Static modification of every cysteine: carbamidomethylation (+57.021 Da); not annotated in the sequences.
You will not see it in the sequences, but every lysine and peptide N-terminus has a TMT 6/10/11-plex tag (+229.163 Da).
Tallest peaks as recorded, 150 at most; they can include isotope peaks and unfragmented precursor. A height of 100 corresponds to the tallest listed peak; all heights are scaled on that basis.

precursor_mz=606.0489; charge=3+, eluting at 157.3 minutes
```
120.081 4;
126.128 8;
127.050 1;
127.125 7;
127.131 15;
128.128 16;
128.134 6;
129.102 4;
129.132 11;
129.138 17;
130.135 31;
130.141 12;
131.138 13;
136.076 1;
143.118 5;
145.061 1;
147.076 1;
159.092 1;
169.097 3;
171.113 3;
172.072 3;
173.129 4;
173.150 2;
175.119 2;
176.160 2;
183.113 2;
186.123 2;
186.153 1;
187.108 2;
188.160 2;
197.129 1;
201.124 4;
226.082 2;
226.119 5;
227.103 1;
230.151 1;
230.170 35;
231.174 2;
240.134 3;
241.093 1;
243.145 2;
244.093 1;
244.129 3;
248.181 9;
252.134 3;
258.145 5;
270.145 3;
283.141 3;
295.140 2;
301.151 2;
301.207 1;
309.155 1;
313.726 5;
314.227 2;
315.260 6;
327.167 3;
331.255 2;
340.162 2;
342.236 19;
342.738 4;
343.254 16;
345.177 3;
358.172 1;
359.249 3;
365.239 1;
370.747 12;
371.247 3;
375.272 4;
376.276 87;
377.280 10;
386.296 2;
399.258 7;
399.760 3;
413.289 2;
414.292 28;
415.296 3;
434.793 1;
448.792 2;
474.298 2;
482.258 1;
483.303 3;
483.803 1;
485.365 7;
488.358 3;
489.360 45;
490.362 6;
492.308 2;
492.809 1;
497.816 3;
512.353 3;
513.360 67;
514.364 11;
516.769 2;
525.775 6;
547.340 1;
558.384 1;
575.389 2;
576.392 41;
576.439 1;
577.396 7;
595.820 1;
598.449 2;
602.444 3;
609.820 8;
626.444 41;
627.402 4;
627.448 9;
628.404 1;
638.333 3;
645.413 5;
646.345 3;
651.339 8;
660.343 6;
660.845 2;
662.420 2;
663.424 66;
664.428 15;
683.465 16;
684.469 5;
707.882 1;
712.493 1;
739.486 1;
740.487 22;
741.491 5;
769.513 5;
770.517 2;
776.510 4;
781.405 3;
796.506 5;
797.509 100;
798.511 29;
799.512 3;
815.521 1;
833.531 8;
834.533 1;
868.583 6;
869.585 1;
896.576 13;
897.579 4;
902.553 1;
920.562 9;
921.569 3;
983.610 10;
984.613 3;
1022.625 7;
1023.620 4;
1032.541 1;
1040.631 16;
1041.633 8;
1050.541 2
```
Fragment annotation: 376.276 -> y1, 489.360 -> y2, 576.392 -> y3, 663.424 -> y4, 776.510 -> y5, 833.531 -> y6, 920.562 -> y7, 343.254 -> b1, 414.292 -> b2, 513.360 -> b3, 626.444 -> b4, 683.465 -> b5, 740.487 -> b6, 797.509 -> b7, 896.576 -> b8, 983.610 -> b9, 1040.631 -> b10, 359.249 -> y1-17, 558.384 -> y3-18, 645.413 -> y4-18, 815.521 -> y6-18, 902.553 -> y7-18, 1022.625 -> b10-18, 315.260 -> a1, 386.296 -> a2, 485.365 -> a3, 598.449 -> a4, 712.493 -> a6, 769.513 -> a7, 868.583 -> a8, 127.050 -> internal SG-18, 143.118 -> internal AV-28, 145.061 -> internal SG, 169.097 -> internal VS-18, 171.113 -> internal AV, 172.072 -> internal GGG, 173.129 -> internal LS-28, 183.113 -> internal LS-18, 187.108 -> internal VS, 201.124 -> internal LS, 226.119 -> internal GVS-18, 240.134 -> internal SGL-18, 244.129 -> internal GVS, 258.145 -> internal SGL, 301.151 -> internal GGVS, 345.177 -> internal SGLS, 230.170 -> cleaved tag, 126.128 -> reporter ion, 127.125 -> reporter ion, 127.131 -> reporter ion, 128.128 -> reporter ion, 128.134 -> reporter ion, 129.132 -> reporter ion, 129.138 -> reporter ion, 130.135 -> reporter ion, 130.141 -> reporter ion, 131.138 -> reporter ion, 231.174 -> cleaved tag M+1, 377.280 -> y1 M+1, 415.296 -> b2 M+1, 490.362 -> y2 M+1, 514.364 -> b3 M+1, 577.396 -> y3 M+1, 627.448 -> b4 M+1, 664.428 -> y4 M+1, 684.469 -> b5 M+1, 741.491 -> b6 M+1, 770.517 -> a7 M+1, 798.511 -> b7 M+1, 799.512 -> b7 M+2, 834.533 -> y6 M+1, 869.585 -> a8 M+1, 897.579 -> b8 M+1, 921.569 -> y7 M+1, 984.613 -> b9 M+1, 1023.620 -> b10-18 M+1, 1041.633 -> b10 M+1
Candidate peptides: {"IAVIGGGVSGLSSIK": "99%"}
Molecular formula: C76[13C]8H148N18[15N]2O23 | Mass error: +0.7 ppm | Matched intensity: 83% | Bond coverage: 14 of 14 | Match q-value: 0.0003 | Taxon: Homo sapiens

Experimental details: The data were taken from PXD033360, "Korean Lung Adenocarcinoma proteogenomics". Sample: Homo sapiens. Conditions of this sample: material: lung tissue; clinical group: never-smoker lung adenocarcinoma without EGFR or ALK alteration; extract: tryptic peptides, high-pH reversed-phase fraction, global proteome; fraction: 5. Protease: trypsin. Data were collected with HCD fragmentation on Q Exactive.